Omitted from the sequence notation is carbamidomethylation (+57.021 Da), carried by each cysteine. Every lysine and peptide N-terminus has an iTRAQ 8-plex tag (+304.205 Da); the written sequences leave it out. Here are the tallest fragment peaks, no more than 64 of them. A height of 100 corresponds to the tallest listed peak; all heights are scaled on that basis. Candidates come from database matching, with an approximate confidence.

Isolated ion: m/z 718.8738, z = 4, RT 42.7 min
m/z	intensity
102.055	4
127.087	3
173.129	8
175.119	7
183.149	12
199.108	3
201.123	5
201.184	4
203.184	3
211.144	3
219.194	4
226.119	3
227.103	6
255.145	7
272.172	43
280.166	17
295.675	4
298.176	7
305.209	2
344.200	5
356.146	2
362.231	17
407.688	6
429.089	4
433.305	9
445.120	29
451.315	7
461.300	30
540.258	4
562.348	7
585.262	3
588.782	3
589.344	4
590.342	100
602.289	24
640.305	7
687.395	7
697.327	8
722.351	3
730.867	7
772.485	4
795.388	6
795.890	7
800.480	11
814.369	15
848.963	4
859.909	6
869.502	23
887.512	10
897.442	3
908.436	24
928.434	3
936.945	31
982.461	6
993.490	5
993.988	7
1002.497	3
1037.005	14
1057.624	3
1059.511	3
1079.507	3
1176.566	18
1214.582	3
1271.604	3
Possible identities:
  GVEPISLGPEEQRPPPAPDNSEPR [0.99]
PTMs: only the fixed ones; Monoisotopic mass: 2871.4670 Da; Error: -0.3 ppm; Backbone bonds with an ion: 18 of 23; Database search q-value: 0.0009; Precursor neutral mass: 2871.466 Da; Order not fixed by the main ion series: Q12-R13, P16-A17, P18-D19, N20-E22
Matched peaks: 102.055 is Imm-E | 173.129 is internal-IS-CO | 175.119 is y1 | 183.149 is internal-PI-CO | 199.108 is internal-EP-CO | 201.123 is internal-IS | 211.144 is internal-PI | 227.103 is internal-EP | 255.145 is y2-NH3 | 272.172 is y2 | 280.166 is internal-PIS-H2O | 298.176 is internal-PIS | 305.209 is cleaved tag | 356.146 is internal-PEE | 362.231 is b1 | 407.688 is y7++ | 433.305 is a2 | 461.300 is b2 | 540.258 is y10++ | 562.348 is a3 | 585.262 is y5-NH3 | 588.782 is y11++ | 590.342 is b3 | 602.289 is y5 | 640.305 is internal-PEEQR | 687.395 is b4 | 722.351 is y13-NH3++ | 730.867 is y13++ | 772.485 is a5 | 795.388 is y14++ | 795.890 is y14++ iso1 | 800.480 is b5 | 814.369 is y7 | 848.963 is b13++ | 859.909 is y15++ | 869.502 is b6-H2O | 887.512 is b6 | 908.436 is y16++ | 928.434 is y17-NH3++ | 936.945 is y17++ | 982.461 is y9 | 993.490 is y18++ | 993.988 is y18++ iso1 | 1037.005 is y19++ | 1057.624 is b8 | 1079.507 is y10 | 1176.566 is y11

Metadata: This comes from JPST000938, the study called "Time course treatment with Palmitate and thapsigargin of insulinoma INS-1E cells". The sample analysed here came from Rattus rattus. Conditions of this sample: material: INS-1E insulinoma cells; strain: INS-1E. Proteins were proteolysed with trypsin. Instrument = LTQ Orbitrap Velos; fragmentation = HCD.